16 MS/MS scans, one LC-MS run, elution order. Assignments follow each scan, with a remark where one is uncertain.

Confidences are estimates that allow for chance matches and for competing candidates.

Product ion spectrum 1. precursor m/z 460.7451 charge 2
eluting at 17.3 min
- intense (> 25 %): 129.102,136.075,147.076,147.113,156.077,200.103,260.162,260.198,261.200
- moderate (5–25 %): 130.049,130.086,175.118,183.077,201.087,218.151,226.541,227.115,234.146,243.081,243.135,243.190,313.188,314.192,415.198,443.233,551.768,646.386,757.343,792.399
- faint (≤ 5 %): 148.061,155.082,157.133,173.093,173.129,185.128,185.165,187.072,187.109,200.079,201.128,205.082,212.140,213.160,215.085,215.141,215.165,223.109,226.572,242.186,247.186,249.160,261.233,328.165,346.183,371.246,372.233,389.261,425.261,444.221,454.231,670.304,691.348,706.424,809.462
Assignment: KTYLSTAH 0.85
Peak identities: {"Y immonium": 136.075, "y1": 156.077, "b2-H2O": 212.140, "y2": 227.115, "y3": 328.165, "y4": 415.198, "y6": 691.348, "y7": 792.399}

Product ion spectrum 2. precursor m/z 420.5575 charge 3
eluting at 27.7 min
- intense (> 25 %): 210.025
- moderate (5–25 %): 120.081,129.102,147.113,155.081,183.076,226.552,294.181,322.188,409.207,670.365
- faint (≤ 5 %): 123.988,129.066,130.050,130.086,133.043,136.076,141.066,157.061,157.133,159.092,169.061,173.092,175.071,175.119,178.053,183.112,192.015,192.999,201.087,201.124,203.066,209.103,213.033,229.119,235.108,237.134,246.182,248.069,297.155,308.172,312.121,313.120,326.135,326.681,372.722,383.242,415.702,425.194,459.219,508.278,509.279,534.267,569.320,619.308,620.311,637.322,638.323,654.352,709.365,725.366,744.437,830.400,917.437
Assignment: unidentified

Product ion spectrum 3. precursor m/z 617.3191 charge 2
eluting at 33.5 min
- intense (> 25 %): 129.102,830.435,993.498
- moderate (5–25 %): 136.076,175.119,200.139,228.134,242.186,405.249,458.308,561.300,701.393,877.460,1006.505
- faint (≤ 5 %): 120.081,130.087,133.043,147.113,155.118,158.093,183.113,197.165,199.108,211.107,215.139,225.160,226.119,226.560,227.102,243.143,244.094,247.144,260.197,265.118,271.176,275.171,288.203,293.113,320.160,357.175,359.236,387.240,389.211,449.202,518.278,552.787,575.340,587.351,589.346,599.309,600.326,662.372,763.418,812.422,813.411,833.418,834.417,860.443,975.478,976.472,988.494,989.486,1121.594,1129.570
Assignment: NLENTSSEVIK 0.90
Peak identities: {"y1-H2O": 129.102, "y1-NH3": 130.087, "y1": 147.113, "a2": 200.139, "b2-NH3": 211.107, "b2": 228.134, "y2-H2O": 242.186, "y2": 260.197, "b3": 357.175, "y5": 575.340, "y6": 662.372, "y7": 763.418, "y8-NH3": 860.443, "y8": 877.460, "y9-H2O": 988.494, "y9-NH3": 989.486, "y9": 1006.505}

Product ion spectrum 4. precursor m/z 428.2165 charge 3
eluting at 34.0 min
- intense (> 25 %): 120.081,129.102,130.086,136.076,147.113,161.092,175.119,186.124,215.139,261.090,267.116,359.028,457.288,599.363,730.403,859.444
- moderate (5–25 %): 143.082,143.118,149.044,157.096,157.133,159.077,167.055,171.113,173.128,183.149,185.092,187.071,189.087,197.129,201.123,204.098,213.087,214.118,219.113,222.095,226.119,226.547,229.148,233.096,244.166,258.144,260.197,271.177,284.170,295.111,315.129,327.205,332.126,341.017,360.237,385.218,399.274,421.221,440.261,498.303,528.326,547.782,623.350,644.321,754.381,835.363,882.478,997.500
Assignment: TSPDKMEAYIK 0.95
Peak identities: {"y1-H2O": 129.102, "y1-NH3": 130.086, "Y immonium": 136.076, "y1": 147.113, "a2": 161.092, "b2": 189.087, "a3": 258.144, "y2": 260.197, "internal-MEA": 332.126, "y9^2+": 547.782, "y6": 754.381, "y7": 882.478, "y8": 997.500}

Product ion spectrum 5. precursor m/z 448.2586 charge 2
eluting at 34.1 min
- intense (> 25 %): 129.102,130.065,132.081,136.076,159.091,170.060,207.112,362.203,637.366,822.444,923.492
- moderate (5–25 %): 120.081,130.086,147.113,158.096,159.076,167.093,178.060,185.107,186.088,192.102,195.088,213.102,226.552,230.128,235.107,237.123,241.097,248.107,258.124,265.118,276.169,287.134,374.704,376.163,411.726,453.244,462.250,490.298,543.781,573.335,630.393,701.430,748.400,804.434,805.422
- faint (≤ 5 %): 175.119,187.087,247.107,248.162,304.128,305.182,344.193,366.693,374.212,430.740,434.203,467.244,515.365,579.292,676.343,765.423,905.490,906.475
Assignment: GHADIVRK 0.75
Peak identities: {"y1-H2O": 129.102, "y1-NH3": 130.086, "y1": 147.113, "a2": 167.093, "b2": 195.088, "b7-NH3^2+": 366.693, "y4": 515.365, "y5": 630.393, "y6": 701.430}

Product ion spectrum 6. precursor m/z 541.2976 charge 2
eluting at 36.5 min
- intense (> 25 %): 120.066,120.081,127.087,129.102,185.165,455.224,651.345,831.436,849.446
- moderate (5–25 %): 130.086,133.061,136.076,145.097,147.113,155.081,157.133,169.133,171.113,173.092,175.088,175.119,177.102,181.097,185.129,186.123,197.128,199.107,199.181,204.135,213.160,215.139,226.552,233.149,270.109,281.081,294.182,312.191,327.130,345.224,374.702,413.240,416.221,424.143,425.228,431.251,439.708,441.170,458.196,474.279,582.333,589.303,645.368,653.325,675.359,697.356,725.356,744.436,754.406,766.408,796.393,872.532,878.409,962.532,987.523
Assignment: GPDGKPVPTLT 0.99
Peak identities: {"y1": 120.066, "a2": 127.087, "b2": 155.081, "y2-H2O": 215.139, "y2": 233.149, "b3": 270.109, "internal-PVP": 294.182, "internal-PTL": 312.191, "b4": 327.130, "b8^2+": 374.702, "y4-H2O": 413.240, "b9-H2O^2+": 416.221, "b9^2+": 425.228, "y4": 431.251, "b5": 455.224, "b7": 651.345, "b9-H2O": 831.436, "b9": 849.446, "b10": 962.532}

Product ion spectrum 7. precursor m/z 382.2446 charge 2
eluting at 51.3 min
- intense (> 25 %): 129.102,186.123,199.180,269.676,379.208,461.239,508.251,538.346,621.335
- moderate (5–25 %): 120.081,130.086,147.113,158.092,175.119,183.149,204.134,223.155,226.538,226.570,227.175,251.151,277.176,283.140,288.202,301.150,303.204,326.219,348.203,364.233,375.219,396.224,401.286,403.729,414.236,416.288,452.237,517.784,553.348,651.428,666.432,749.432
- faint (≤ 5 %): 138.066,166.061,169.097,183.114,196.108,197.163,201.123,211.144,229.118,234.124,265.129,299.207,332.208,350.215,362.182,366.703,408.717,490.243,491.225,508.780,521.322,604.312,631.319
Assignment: PLHIVGK 0.90
Peak identities: {"y1-H2O": 129.102, "y1-NH3": 130.086, "y1": 147.113, "a2": 183.149, "y2-H2O": 186.123, "y2": 204.134, "b2": 211.144, "y5^2+": 277.176, "y3": 303.204, "b3": 348.203, "y4": 416.288, "y5": 553.348, "y6": 666.432}

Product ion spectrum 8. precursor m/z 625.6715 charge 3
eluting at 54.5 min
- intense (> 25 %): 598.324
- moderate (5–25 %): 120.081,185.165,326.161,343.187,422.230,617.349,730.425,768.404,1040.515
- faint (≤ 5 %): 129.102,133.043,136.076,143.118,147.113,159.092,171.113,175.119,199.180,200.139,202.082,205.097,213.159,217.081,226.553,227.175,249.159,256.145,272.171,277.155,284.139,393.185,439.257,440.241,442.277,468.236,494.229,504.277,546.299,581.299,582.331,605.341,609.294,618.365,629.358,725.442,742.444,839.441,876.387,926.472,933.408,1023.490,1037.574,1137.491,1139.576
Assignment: KVSNSIIADGC(cam)IISGNVK 0.60
Peak identities: {"y1-H2O": 129.102, "C(cam) immonium": 133.043, "y1": 147.113, "y5": 504.277, "b6": 629.358, "b7": 742.444}

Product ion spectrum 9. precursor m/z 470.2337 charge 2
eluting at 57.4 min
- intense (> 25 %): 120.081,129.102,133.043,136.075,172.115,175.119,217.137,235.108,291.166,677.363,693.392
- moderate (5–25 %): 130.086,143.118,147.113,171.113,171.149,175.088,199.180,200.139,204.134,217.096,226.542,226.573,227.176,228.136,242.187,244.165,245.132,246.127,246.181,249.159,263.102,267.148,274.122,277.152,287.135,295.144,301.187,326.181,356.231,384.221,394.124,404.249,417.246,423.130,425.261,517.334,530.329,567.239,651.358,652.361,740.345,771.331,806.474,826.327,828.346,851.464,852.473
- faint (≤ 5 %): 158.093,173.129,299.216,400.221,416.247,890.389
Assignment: DFC(cam)IISGK 0.99
Peak identities: {"F immonium": 120.081, "y1-H2O": 129.102, "y1-NH3": 130.086, "C(cam) immonium": 133.043, "y1": 147.113, "y2": 204.134, "a2": 235.108, "b2": 263.102, "y3": 291.166, "y4": 404.249, "b3": 423.130, "y5": 517.334, "y6": 677.363}

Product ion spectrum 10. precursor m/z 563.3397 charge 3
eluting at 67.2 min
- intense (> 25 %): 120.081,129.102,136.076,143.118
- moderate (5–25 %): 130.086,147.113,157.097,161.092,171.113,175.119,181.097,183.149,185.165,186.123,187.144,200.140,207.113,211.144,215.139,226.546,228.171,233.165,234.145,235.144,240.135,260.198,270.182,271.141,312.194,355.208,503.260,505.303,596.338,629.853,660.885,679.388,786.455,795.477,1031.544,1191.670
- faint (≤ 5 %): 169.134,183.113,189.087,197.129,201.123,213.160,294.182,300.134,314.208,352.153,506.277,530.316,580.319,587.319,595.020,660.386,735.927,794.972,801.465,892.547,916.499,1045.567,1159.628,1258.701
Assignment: VGLVKPW(ox)VFRPFVK 0.70
Peak identities: {"F immonium": 120.081, "a2": 129.102, "y1-NH3": 130.086, "internal-GL-CO": 143.118, "y1": 147.113, "b2": 157.097, "internal-GL": 171.113, "internal-LV-CO": 185.165, "y3^2+": 197.129, "internal-LV": 213.160, "y2-H2O": 228.171, "b3": 270.182, "internal-PW(ox)": 300.134, "y13^3+": 530.316, "y9^2+": 596.338, "y10^2+": 660.386, "y10^2+ 13C": 660.885, "y13-NH3^2+": 786.455, "y13^2+": 794.972, "y13^2+ 13C": 795.477, "y7": 892.547, "y9": 1191.670}

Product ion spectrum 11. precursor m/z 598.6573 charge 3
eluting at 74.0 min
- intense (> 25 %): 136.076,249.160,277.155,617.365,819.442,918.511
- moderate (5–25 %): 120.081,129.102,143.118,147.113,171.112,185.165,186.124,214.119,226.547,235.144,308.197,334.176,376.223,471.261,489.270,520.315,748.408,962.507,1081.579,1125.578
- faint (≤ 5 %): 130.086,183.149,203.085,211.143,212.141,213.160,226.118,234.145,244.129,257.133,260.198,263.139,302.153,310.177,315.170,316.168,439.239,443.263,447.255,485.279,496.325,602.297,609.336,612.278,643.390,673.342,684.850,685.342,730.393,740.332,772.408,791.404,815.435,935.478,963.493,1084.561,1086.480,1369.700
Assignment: IVNVDKYFGDFHVLK 0.99
Peak identities: {"F immonium": 120.081, "y1-H2O": 129.102, "y1-NH3": 130.086, "Y immonium": 136.076, "y1": 147.113, "a2": 185.165, "b2": 213.160, "y2": 260.198, "b3-NH3": 310.177, "y4": 496.325, "y5": 643.390, "y11^2+": 684.850, "y13^2+": 791.404, "y7": 815.435, "y8": 962.507, "y9": 1125.578}

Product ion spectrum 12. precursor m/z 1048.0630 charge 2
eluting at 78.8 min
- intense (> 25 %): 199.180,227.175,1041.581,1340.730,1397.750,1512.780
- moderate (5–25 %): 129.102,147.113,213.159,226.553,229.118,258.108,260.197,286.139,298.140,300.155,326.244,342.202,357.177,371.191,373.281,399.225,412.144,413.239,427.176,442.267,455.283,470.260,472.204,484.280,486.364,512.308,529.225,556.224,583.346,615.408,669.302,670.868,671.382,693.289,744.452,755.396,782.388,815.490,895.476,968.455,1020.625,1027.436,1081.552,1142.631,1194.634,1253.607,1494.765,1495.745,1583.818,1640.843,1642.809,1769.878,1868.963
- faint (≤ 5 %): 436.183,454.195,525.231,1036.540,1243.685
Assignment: IIVEGAN(deam)GPTTPEAEEILIK 0.99
Peak identities: {"y1-H2O": 129.102, "y1": 147.113, "a2": 199.180, "internal-IV": 213.159, "b2": 227.175, "internal-VE": 229.118, "internal-EGA": 258.108, "y2": 260.197, "internal-VEG": 286.139, "internal-PEA": 298.140, "internal-PTT": 300.155, "b3": 326.244, "internal-IVE": 342.202, "internal-VEGA": 357.177, "y3": 373.281, "internal-IVEG": 399.225, "b4": 455.283, "y4": 486.364, "b5": 512.308, "internal-PEAEE": 556.224, "b6": 583.346, "y5": 615.408, "y12^2+": 670.868, "y6": 744.452, "b8": 755.396, "y7": 815.490, "b11-H2O": 1036.540, "y9": 1041.581, "y10": 1142.631, "y11": 1243.685, "y12": 1340.730, "y13": 1397.750, "y14-H2O": 1494.765, "y14-NH3": 1495.745, "y14": 1512.780, "y15": 1583.818, "y16": 1640.843, "y17": 1769.878, "y18": 1868.963}

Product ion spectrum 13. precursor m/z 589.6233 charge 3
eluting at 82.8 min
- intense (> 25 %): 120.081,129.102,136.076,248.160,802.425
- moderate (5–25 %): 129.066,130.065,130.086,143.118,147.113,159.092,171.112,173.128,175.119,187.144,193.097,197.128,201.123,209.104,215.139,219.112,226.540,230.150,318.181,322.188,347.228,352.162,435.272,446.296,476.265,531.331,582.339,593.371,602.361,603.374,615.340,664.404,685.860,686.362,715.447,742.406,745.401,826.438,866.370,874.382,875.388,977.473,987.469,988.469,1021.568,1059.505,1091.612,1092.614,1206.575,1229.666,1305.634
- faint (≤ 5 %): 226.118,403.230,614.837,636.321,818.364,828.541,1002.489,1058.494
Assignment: FKVESC(cam)DVGYFLFR 0.99
Peak identities: {"F immonium": 120.081, "Y immonium": 136.076, "y1": 175.119, "y2": 322.188, "y3": 435.272, "y4": 582.339, "y5": 745.401, "y6": 802.425, "b7": 866.370}

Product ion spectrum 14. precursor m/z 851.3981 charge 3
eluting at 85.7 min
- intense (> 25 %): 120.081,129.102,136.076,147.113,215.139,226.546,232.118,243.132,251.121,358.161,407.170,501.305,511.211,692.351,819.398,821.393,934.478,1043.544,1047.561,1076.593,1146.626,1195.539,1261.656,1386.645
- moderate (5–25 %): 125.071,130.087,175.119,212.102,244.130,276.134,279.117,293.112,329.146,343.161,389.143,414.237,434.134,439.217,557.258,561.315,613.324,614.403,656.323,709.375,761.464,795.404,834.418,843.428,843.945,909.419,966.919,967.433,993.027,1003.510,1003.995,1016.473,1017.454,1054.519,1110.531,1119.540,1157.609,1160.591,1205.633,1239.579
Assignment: MFQLVDTC(cam)GIFEGKEDEIYEK as its M+1 isotope 0.99
Peak identities: {"F immonium": 120.081, "y1-H2O": 129.102, "y1-NH3": 130.087, "Y immonium": 136.076, "y1": 147.113, "a2": 251.121, "b2": 279.117, "internal-DEI": 358.161, "b3": 407.170, "internal-DTC(cam)G": 434.134, "y3": 439.217, "y15^2+": 909.419, "y16^2+": 966.919, "y17^2+": 1016.473, "y9": 1110.531, "y10": 1239.579, "y11": 1386.645}

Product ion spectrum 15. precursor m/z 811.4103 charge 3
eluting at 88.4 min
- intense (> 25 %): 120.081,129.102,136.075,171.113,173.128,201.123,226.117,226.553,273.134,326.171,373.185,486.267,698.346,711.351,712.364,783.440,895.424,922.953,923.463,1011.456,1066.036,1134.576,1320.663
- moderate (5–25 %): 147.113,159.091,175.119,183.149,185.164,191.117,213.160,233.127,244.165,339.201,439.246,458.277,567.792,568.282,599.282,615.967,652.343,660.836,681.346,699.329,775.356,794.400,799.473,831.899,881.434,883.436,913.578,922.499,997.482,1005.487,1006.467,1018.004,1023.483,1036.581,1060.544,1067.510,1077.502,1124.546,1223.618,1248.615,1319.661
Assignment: SITPPLMEMLANPDLQNKYEK 0.90
Peak identities: {"y1-H2O": 129.102, "Y immonium": 136.075, "y1": 147.113, "a2": 173.128, "b2": 201.123, "internal-PDL": 326.171, "y9^2+": 567.792, "internal-PPLME": 568.282, "y7": 922.499, "y18^2+": 1066.036, "y9": 1134.576, "y10": 1248.615, "y11": 1319.661}

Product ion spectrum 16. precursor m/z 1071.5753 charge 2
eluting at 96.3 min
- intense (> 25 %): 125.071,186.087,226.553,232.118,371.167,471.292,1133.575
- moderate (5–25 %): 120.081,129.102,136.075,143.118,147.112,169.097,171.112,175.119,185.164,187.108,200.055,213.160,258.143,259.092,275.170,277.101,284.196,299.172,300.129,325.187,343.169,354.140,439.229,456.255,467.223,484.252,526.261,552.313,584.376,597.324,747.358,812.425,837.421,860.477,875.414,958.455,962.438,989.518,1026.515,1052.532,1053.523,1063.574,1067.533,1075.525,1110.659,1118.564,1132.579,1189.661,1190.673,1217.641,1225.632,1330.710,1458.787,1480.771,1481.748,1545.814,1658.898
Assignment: GQNAIISGAIVEEFEIPVQK 0.99
Peak identities: {"F immonium": 120.081, "y1-H2O": 129.102, "y1": 147.112, "b2": 186.087, "y2-NH3": 258.143, "y2": 275.170, "internal-AIV": 284.196, "internal-NAI": 299.172, "b3": 300.129, "internal-PVQ": 325.187, "a4": 343.169, "b4-NH3": 354.140, "b4": 371.167, "a5": 456.255, "b5-NH3": 467.223, "y4": 471.292, "b5": 484.252, "y5": 584.376, "b9": 812.425, "y9": 1118.564, "y10": 1217.641, "y13": 1458.787, "y14": 1545.814, "y15": 1658.898}

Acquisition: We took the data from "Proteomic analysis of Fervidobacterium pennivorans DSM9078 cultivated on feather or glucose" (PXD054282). The material is from Fervidobacterium pennivorans DSM 9078. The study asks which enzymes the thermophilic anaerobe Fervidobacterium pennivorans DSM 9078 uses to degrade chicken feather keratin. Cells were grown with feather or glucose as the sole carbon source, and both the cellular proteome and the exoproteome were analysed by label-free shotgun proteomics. Proteins were extracted by bead-beating, briefly run into SDS-PAGE as a single band, alkylated and digested with trypsin. Peptides were analysed on an Orbitrap Exploris 480 in data-dependent mode and quantified by spectral counting. Digestion enzyme: trypsin. Run on Orbitrap Exploris 480.